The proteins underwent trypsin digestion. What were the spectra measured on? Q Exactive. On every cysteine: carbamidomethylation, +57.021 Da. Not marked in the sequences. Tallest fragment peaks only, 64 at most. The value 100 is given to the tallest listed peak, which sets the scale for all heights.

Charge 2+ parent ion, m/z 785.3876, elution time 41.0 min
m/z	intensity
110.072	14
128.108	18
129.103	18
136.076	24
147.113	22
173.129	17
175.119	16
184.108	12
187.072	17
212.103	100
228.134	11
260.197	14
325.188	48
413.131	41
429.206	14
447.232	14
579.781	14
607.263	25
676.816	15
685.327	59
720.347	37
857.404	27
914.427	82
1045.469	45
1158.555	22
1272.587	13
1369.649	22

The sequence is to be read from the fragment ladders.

A precursor at m/z 785.3876 with charge 2+ means a neutral mass of 1568.761 Da.

In the y series, reading runs from the C-terminus and begins at water plus a proton (19.018):
y1 175.119: +156.101 = R
y(n) 447.232: +272.113 = an unassigned stretch
y(n) 607.263: +160.031 = C(+57.02)
y(n) 720.347: +113.084 = L/I
y(n) 857.404: +137.057 = H
y(n) 914.427: +57.023 = G
y(n) 1045.469: +131.042 = M
y(n) 1158.555: +113.086 = L/I
y(n) 1272.587: +114.032 = N
y(n) 1369.649: +97.062 = P
MH+ - last y ion: 200.12 = tentatively L/I + S, or T + V, order unknown

The steps fix <gap 200.12>PNLMGHLC<gap 272.113>R, where a mass stands for residues that they leave open. I and L are not distinguished.

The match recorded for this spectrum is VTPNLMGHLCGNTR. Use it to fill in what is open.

- VT: calculated 200.116, observed 200.12
- GNT: calculated 272.112, observed 272.113
Its calculated mass is 1568.755 Da, and the precursor gives 1568.761.

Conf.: firm
Marked peaks:
  110.07 Imm-H
  173.13 a(2)
  175.12 y(1)
  184.11 internal PN-28
  212.10 internal PN
  228.13 internal NL
  325.19 internal PNL
  429.21 y(7)^2
  447.23 y(4)
  579.78 y(10)^2
  607.26 y(5)
  676.82 y(12)-17^2
  685.33 y(12)^2
  720.35 y(6)
  857.40 y(7)
  914.43 y(8)
  1045.47 y(9)
  1158.56 y(10)
  1272.59 y(11)
  1369.65 y(12)